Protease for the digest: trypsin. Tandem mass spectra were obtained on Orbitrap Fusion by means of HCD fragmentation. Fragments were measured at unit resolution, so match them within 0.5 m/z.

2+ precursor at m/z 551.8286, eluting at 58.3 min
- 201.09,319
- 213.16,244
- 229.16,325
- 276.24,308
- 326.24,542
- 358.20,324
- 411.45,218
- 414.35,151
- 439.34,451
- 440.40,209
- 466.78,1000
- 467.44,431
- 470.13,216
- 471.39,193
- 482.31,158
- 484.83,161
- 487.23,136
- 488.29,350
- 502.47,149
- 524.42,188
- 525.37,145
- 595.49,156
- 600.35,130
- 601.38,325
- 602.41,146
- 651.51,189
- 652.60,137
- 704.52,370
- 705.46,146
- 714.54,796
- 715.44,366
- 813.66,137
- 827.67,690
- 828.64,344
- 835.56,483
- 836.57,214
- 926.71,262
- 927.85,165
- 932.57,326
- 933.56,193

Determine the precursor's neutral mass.
Using (m/z − 1.00728) × 2, the mass is 1101.643 Da.

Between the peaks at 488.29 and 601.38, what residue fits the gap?
The gap equals 113.09 and corresponds to leucine or isoleucine (L/I), which has a residue mass of 113.08.

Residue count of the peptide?
Residues: 10.

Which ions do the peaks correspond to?
502.47: y5, 827.67: y8 +PDI, 488.29: b4, 601.38: b5 +I, 714.54: b6 +I, 414.35: b7^2+ +L, 926.71: b8 +V, 471.39: b4-17, 276.24: y3 or b2, 602.41: b5 13C, 715.44: b6 13C, 828.64: y8 13C, 927.85: b8 13C

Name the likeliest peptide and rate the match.
FKPDIILVSA (secure)

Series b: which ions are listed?
b4, b5, b6, b7 and b8.

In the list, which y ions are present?
y5 and y8.

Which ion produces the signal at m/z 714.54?
The peak at m/z 714.54 is the ion b6, which here means the first 6 residues (FKPDII), charge 1+.